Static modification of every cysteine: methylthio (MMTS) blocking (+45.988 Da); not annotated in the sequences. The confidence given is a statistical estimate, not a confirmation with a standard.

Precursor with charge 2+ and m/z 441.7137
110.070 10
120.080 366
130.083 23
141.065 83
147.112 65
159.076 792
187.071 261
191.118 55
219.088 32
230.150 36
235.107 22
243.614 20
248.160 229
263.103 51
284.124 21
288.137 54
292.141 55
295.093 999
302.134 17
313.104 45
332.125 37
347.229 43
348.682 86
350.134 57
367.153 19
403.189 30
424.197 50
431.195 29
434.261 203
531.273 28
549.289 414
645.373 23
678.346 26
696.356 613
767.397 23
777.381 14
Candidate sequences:
- DAFDSVTK (99%)
PTMs: none | Elemental formula: C38H59N9O15 | Precursor error: -0.2 ppm | Share of listed intensity explained: 69% | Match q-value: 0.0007 | Protein: Lipocln_cytosolic_FA-bd_dom domain-containing protein (HPBE_LOCUS2294, A0A183F801) | Taxon: Heligmosomoides polygyrus | Neutral mass: 881.413 Da | Order not shown by the fragments: none
Peak assignments: a2 at 159.076; y6 at 696.356; y5 at 549.289; imm(F) at 120.080; b2 at 187.071; y2 at 248.160; y4 at 434.261; y6^2+ at 348.682; y1 at 147.112; FDS internal at 350.134; FD internal at 263.103; y3 at 347.229; FDS-H2O internal at 332.125; y2-H2O at 230.150; y5-H2O at 531.273; y6-H2O at 678.346; y7 at 767.397; FD-CO internal at 235.107; DSV-H2O internal at 284.124; DSV internal at 302.134

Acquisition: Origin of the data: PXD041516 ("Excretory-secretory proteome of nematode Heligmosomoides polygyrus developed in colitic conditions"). Sample organism: Heligmosomoides polygyrus bakeri. Recorded for this sample: material: excretory-secretory products; time: L4 stage (6 days post infection). The enzyme used for digestion was trypsin. Tandem mass spectra were obtained on LTQ Orbitrap Elite.